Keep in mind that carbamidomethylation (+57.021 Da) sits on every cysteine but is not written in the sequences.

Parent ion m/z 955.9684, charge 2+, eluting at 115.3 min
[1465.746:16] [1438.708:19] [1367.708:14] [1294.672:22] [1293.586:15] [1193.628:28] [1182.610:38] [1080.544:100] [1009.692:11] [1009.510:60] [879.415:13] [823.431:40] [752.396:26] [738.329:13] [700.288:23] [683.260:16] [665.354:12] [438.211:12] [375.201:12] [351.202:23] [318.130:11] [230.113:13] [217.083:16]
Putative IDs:
  TDTQGNTIAWASGGTVGFK 0.99
Formula: C83H127N23O29; Calculated monoisotopic mass: 1909.9170 Da; Precursor error: +2.7 ppm; Bond coverage: 11 of 18; Source protein: Small ribosomal subunit protein uS11 (rpsK, O66485); Location: 31-49; Species: Aquifex aeolicus; Termini: one end was not made by the enzyme
Ion assignments:
[1465.746:16] [y15] [1438.708:19] [unassigned] [1367.708:14] [unassigned] [1294.672:22] [y13] [1293.586:15] [unassigned] [1193.628:28] [y12] [1182.610:38] [unassigned] [1080.544:100] [y11] [1009.692:11] [unassigned] [1009.510:60] [y10] [879.415:13] [unassigned] [823.431:40] [y9] [752.396:26] [y8] [738.329:13] [unassigned] [700.288:23] [b7-H2O] [683.260:16] [unassigned] [665.354:12] [y7] [438.211:12] [unassigned] [375.201:12] [unassigned] [351.202:23] [y3] [318.130:11] [b3] [230.113:13] [int TQ] [217.083:16] [b2]

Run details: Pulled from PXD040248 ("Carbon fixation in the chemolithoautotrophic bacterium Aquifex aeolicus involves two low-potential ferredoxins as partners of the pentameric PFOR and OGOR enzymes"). The sample was taken from Aquifex aeolicus. Experimental condition: strain: VF5; material: cells; medium: SME mineral medium with thiosulfate under H2/CO2; time: late exponential phase; extract: total protein extract (5% SDS), S-Trap digestion. Enzyme used for proteolysis: trypsin. The fragmentation method was HCD, and the measurements were made on Q Exactive.